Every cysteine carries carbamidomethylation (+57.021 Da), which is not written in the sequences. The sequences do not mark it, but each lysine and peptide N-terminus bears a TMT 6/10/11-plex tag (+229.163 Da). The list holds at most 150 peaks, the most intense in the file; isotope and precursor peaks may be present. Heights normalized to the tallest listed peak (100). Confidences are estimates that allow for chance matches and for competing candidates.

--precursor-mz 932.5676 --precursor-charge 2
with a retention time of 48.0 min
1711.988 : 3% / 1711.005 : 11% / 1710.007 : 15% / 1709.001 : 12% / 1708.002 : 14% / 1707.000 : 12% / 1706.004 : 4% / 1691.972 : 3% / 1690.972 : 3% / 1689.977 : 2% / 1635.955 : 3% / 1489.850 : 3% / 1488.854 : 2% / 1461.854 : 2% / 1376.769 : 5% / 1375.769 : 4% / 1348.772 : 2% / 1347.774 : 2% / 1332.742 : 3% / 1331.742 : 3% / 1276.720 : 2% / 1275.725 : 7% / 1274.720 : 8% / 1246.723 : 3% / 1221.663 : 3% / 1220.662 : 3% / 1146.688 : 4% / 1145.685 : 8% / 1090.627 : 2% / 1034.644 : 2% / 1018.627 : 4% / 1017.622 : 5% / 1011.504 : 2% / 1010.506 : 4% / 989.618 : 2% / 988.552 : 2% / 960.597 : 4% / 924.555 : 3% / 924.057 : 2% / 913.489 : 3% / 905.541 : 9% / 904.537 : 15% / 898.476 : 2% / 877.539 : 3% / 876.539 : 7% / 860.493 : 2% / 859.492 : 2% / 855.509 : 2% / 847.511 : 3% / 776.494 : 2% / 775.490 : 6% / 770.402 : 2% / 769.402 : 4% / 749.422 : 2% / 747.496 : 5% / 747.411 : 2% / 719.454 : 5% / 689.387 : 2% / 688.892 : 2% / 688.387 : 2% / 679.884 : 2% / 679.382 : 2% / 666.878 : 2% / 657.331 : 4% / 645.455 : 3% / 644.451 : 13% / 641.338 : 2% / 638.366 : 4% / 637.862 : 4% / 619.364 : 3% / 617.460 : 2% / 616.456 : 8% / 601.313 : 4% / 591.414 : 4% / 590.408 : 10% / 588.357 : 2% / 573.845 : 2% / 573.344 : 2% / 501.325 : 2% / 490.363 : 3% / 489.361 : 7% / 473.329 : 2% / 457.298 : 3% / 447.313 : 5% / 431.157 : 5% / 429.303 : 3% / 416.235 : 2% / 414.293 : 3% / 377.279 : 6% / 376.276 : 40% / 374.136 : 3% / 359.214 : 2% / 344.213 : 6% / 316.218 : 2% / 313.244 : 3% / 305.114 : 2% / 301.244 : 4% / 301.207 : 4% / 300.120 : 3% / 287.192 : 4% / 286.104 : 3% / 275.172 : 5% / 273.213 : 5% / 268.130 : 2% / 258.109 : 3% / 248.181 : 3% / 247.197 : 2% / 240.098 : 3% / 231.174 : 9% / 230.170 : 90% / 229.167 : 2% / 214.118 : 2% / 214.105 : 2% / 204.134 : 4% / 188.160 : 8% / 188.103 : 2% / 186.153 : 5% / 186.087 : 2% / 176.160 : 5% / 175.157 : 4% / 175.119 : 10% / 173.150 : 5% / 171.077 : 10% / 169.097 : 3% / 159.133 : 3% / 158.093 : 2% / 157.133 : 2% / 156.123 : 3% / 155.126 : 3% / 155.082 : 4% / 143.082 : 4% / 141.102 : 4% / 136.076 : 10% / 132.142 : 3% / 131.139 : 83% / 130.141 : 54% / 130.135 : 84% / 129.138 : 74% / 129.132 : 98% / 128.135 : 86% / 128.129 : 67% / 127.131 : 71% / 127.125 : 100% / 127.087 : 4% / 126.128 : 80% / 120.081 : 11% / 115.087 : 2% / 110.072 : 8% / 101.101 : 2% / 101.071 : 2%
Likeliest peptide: GKMELQETIK
Reliability: 0.99
Formula: C74[13C]12H149N16[15N]3O23S | Monoisotopic mass: 1863.1108 Da | Intensity explained: 77% | Cleavages seen: 9 of 9 | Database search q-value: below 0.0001 | Order taken from the database: none
Peaks accounted for: 376.276 = y1, 489.361 = y2, 590.408 = y3, 719.454 = y4, 847.511 = y5, 960.597 = y6, 287.192 = b1, 644.451 = b2, 775.490 = b3, 904.537 = b4, 1017.622 = b5, 1145.685 = b6, 573.344 = b6^2, 1274.720 = b7, 637.862 = b7^2, 1375.769 = b8, 688.387 = b8^2, 1488.854 = b9, 679.382 = b8-18^2, 616.456 = a2, 747.496 = a3, 876.539 = a4, 989.618 = a5, 1246.723 = a7, 1347.774 = a8, 924.057 = precursor-17^2, 101.071 = imm Q, 230.170 = intact tag, 126.128 = reporter ion, 127.125 = reporter ion, 127.131 = reporter ion, 128.129 = reporter ion, 128.135 = reporter ion, 129.132 = reporter ion, 129.138 = reporter ion, 130.135 = reporter ion, 130.141 = reporter ion, 131.139 = reporter ion, 132.142 = reporter ion isotope, 231.174 = intact tag isotope, 377.279 = y1 isotope, 490.363 = y2 isotope, 573.845 = b6^2 isotope, 591.414 = y3 isotope, 617.460 = a2 isotope, 638.366 = b7^2 isotope, 645.455 = b2 isotope, 679.884 = b8-18^2 isotope, 688.892 = b8^2 isotope, 689.387 = b8^2 2nd isotope, 776.494 = b3 isotope, 877.539 = a4 isotope, 905.541 = b4 isotope, 924.555 = precursor-17^2 isotope, 1018.627 = b5 isotope, 1146.688 = b6 isotope, 1275.725 = b7 isotope, 1276.720 = b7 2nd isotope, 1348.772 = a8 isotope, 1376.769 = b8 isotope, 1489.850 = b9 isotope

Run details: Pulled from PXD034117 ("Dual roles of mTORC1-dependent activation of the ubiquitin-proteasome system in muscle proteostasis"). Organism: Mus musculus. Recorded for this sample: material: skeletal muscle. Proteins were digested with trypsin. Instrument for these spectra: Q Exactive HF.